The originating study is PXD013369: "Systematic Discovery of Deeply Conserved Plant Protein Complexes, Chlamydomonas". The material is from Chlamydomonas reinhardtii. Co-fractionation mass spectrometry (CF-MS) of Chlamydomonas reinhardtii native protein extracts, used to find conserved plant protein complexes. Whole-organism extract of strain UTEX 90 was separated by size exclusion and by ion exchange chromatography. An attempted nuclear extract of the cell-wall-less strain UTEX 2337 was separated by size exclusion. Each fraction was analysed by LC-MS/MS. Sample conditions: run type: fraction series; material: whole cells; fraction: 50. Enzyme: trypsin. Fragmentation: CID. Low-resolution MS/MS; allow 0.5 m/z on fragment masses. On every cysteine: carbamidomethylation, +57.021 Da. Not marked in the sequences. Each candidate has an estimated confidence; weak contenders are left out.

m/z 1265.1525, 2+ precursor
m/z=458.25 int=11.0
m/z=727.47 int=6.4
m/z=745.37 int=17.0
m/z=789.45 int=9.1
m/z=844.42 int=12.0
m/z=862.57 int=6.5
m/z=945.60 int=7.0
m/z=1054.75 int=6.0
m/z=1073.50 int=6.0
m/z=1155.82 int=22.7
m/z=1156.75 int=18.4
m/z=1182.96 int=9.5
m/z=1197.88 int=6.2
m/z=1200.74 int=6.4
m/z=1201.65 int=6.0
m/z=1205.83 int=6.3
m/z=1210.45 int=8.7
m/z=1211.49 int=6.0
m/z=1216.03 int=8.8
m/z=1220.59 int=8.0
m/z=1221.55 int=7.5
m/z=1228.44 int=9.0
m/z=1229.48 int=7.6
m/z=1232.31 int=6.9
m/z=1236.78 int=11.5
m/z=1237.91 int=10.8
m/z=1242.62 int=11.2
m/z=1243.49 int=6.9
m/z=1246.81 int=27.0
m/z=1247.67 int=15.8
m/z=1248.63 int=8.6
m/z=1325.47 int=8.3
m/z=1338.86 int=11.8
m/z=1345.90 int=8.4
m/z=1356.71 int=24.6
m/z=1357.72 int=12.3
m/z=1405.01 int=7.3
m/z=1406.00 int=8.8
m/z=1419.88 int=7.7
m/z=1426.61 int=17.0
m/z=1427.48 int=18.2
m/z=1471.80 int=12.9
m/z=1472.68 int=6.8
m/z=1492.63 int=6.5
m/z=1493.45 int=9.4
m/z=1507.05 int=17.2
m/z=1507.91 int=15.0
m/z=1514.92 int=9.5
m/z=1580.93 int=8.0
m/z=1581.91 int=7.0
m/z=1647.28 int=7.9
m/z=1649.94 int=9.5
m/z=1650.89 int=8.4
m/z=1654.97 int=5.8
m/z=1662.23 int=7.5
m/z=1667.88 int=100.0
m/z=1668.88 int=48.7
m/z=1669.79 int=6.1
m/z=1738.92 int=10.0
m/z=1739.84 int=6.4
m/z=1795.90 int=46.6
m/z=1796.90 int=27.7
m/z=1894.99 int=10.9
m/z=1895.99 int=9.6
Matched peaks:
458.25 y4+
745.37 y6+ +TW
844.42 y7+ +V
945.60 y8+ +T
1242.62 y11+ +SPI
1356.71 y12+ +N
1667.88 y15+ +PVD
1738.92 y16+ +A
1795.90 y17+ +G
1894.99 y18+ +V
862.57 b9+
1649.94 y15-H2O+
1471.80 b15+ or y13+
1243.49 y11+ iso1
1650.89 y15-H2O+ iso1
1668.88 y15+ iso1
1739.84 y16+ iso1
1796.90 y17+ iso1
1895.99 y18+ iso1
Possible sequences:
- LTAVSYVGAPVDNSPITVTWSHSK - 0.99
Mods: none | Elemental formula: C114H177N29O36 | Calculated mass: 2528.2911 Da | Precursor error: -0.3 ppm | Explained intensity: 46% | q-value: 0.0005 | Order not fixed by the main ion series: L1-Y6, P10-D12, S14-I16, T19-W20, S21-K24